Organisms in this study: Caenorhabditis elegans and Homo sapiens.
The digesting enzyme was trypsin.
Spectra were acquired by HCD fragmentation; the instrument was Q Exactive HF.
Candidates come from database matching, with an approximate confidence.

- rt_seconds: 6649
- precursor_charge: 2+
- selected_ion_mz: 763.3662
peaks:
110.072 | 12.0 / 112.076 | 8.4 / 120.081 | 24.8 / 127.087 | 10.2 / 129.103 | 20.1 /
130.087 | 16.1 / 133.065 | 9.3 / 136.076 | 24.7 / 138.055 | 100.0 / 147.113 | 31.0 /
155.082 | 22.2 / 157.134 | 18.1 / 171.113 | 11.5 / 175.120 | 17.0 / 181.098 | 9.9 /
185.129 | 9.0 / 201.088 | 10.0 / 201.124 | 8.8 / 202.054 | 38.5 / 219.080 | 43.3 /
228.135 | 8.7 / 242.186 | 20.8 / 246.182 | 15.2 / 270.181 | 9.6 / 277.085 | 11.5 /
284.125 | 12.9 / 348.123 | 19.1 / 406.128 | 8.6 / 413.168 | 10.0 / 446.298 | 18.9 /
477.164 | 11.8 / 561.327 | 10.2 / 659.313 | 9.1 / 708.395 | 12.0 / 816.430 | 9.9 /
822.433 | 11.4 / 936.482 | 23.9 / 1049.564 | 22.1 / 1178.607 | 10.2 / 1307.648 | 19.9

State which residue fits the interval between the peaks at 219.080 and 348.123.
The spacing comes out at 129.043. That corresponds to glutamate (E), residue mass 129.043.

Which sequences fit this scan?
- AM[Oxidation]EELNNFDSLVK, probability 0.99

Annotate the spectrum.
Imm-F (120.081) | y1-18 (129.103) | y1-17 (130.087) | y1 (147.113) | b2-64 (155.082) | internal SL (201.124) | b2 (219.080) | internal LN (228.135) | y2 (246.182) | internal M[Oxidation]E (277.085) | b3-64 (284.125) | b3 (348.123) | internal M[Oxidation]EE (406.128) | b4-64 (413.168) | y4 (446.298) | b4 (477.164) | y5 (561.327) | y6 (708.395) | y7 (822.433) | y8 (936.482) | y9 (1049.564) | y10 (1178.607) | y11 (1307.648)

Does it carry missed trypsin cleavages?
There are none.